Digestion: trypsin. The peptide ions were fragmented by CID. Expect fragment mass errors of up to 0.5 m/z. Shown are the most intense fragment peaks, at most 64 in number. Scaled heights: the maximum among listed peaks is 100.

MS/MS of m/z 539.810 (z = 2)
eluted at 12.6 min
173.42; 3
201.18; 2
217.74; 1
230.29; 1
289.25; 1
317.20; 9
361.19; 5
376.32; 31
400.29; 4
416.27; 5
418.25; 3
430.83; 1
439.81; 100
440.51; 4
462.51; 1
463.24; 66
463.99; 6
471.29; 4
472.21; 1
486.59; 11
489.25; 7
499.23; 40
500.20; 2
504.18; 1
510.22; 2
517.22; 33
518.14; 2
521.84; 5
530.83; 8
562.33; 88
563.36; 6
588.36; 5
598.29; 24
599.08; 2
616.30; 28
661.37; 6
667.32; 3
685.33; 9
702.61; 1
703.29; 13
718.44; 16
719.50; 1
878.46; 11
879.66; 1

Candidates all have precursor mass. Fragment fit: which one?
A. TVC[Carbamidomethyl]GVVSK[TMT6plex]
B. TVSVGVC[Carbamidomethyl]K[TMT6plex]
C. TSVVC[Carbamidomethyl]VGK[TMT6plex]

The answer is TVC[Carbamidomethyl]GVVSK[TMT6plex], option A. Matches among the b and y ions: 14 for A, 6 for B and 3 for C.

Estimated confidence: 99%
Labelled peaks: 376.32 = y1; 463.24 = y2; 562.33 = y3; 661.37 = y4; 718.44 = y5; 878.46 = y6; 439.81 = y6^2; 361.19 = b3; 418.25 = b4; 517.22 = b5; 616.30 = b6; 703.29 = b7; 499.23 = b5-H2O; 598.29 = b6-H2O; 685.33 = b7-H2O; 588.36 = a6; 530.83 = precursor-H2O^2; 518.14 = b5 isotope; 563.36 = y3 isotope; 719.50 = y5 isotope; 879.66 = y6 isotope